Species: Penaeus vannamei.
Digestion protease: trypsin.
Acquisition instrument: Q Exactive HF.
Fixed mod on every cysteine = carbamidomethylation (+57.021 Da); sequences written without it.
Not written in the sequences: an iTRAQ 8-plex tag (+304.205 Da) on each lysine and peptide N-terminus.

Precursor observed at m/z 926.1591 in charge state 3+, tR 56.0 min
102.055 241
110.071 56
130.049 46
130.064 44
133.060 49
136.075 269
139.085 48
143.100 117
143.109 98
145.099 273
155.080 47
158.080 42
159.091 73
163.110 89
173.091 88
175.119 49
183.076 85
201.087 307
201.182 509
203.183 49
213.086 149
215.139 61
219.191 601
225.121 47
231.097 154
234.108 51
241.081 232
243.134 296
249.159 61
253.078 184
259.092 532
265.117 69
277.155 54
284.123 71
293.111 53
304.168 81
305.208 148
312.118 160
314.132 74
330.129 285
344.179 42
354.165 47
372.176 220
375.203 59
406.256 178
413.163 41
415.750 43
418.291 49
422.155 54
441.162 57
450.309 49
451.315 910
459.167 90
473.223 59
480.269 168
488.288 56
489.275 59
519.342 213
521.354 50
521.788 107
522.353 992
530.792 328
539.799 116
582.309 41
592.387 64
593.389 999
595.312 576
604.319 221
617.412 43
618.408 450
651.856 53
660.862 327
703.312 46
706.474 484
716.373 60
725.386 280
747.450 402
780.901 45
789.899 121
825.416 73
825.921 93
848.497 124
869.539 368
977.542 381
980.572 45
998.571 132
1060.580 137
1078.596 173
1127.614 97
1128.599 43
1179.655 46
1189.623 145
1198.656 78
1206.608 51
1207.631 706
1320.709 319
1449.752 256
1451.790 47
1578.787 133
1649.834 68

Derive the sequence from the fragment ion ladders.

The precursor at m/z 926.1591 with charge 3+ has a neutral mass of 2775.455 Da.

y series, read from the C-terminus, starting from water plus a proton (19.018):
y1 451.315: +432.297 = K(+304.21)
y2 522.353: +71.038 = A
y3 593.389: +71.036 = A
y4 706.474: +113.085 = L/I
y5 869.539: +163.065 = Y
y6 998.571: +129.032 = E
y7 1127.614: +129.043 = E
y8 1198.656: +71.042 = A
Delta mass, final y ion to intact peptide (MH+): 1577.81 = a gap, not read here

b ions read from the N-terminal end; the starting point is a proton (1.007):
b1 406.256: +405.249 = T with the terminal +304.21
b2 519.342: +113.086 = L/I
b3 618.408: +99.066 = V
b4 747.450: +129.042 = E
b5 848.497: +101.047 = T
b6 977.542: +129.045 = E
b7 1078.596: +101.054 = T
b8 1207.631: +129.035 = E
b9 1320.709: +113.078 = L/I
b10 1449.752: +129.043 = E
b11 1578.787: +129.035 = E
b12 1649.834: +71.047 = A

Match: TLVETETELEEAEEYLAAK, calculated mass 2775.453 Da. Caveat: nothing in these steps tells L from I.

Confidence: almost certain
Fragment assignments: 102.055 is imm E | 136.075 is imm Y | 173.091 is int. EA-CO | 183.076 is int. EA-H2O | 201.087 is int. EA | 213.086 is int. ET-H2O | 215.139 is int. EL-CO | 225.121 is int. EL-H2O | 231.097 is int. ET | 241.081 is int. EE-H2O | 243.134 is int. EL | 249.159 is int. YL-CO | 259.092 is int. EE | 265.117 is int. EY-CO | 277.155 is int. YL | 293.111 is int. EY | 305.208 is intact tag | 312.118 is int. EEA-H2O | 330.129 is int. EEA | 344.179 is int. TEL | 354.165 is int. ELE-H2O | 372.176 is int. ELE | 406.256 is b1 | 422.155 is int. EEY | 451.315 is y1 | 459.167 is int. EEAE | 473.223 is int. ETEL | 519.342 is b2 | 522.353 is y2 | 593.389 is y3 | 618.408 is b3 | 706.474 is y4 | 747.450 is b4 | 848.497 is b5 | 869.539 is y5 | 977.542 is b6 | 980.572 is y6-H2O | 998.571 is y6 | 1060.580 is b7-H2O | 1078.596 is b7 | 1127.614 is y7 | 1189.623 is b8-H2O | 1198.656 is y8 | 1207.631 is b8 | 1320.709 is b9 | 1449.752 is b10 | 1578.787 is b11 | 1649.834 is b12